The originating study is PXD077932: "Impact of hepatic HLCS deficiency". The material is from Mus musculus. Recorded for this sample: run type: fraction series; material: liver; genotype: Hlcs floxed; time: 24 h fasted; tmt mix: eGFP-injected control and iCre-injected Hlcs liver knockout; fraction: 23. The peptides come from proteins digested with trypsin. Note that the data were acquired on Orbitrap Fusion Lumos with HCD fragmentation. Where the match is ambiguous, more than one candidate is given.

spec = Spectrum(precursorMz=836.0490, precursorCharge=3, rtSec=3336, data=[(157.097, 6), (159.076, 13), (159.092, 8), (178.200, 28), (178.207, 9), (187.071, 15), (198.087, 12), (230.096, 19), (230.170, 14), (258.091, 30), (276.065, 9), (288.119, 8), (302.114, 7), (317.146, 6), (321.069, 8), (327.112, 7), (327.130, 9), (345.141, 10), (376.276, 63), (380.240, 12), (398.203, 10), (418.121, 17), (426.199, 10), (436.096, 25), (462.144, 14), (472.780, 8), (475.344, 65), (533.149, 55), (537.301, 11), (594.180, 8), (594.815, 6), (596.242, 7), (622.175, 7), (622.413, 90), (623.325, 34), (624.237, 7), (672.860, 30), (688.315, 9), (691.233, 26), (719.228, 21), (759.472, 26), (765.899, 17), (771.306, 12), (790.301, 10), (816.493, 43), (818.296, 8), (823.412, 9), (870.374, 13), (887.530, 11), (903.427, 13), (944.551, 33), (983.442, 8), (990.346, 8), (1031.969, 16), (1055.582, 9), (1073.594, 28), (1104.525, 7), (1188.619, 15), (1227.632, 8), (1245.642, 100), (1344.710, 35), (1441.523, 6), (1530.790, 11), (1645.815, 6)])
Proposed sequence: VGTGEPC(+57.02)C(+57.02)DWVGDEGAGHFVK(+229.16)
ID confidence: 0.99
Modifications: carbamidomethylation on C7, carbamidomethylation on C8 and a TMT 6/10/11-plex tag on K21
Molecular formula: C105[13C]4H161N28[15N]O35S2
Monoisotopic mass: 2505.1256 Da
Precursor mass error: -0.2 ppm
Matched intensity: 84%
Bond coverage: 17 of 20
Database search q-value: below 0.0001
Protein's organism: Mus musculus
Measured neutral mass: 2505.125 Da
Fragment matches: b2 = 157.097, int. GT = 159.076, immonium W = 159.092, int. GE = 187.071, int. PC(+57.02)-CO = 230.096, tag ion = 230.170, int. PC(+57.02) = 258.091, int. C(+57.02)D = 276.065, int. TGE = 288.119, int. DW = 302.114, int. C(+57.02)C(+57.02) = 321.069, int. GTGE = 345.141, y1 = 376.276, y4++ = 380.240, int. PC(+57.02)C(+57.02) = 418.121, b5-H2O = 426.199, int. C(+57.02)C(+57.02)D = 436.096, int. C(+57.02)DW = 462.144, y7++ = 472.780, y2 = 475.344, int. PC(+57.02)C(+57.02)D = 533.149, y8++ = 537.301, y9++ = 594.815, int. C(+57.02)C(+57.02)DW = 622.175, y3 = 622.413, y10++ = 623.325, y11++ = 672.860, int. PC(+57.02)C(+57.02)DW = 719.228, y4 = 759.472, y12++ = 765.899, y5 = 816.493, int. PC(+57.02)C(+57.02)DWV = 818.296, y13++ = 823.412, y6 = 887.530, y14++ = 903.427, y7 = 944.551, y15++ = 983.442, y16++ = 1031.969, y8-H2O = 1055.582, y8 = 1073.594, y9 = 1188.619, y10-H2O = 1227.632, y10 = 1245.642, y11 = 1344.710, y12 = 1530.790, y13 = 1645.815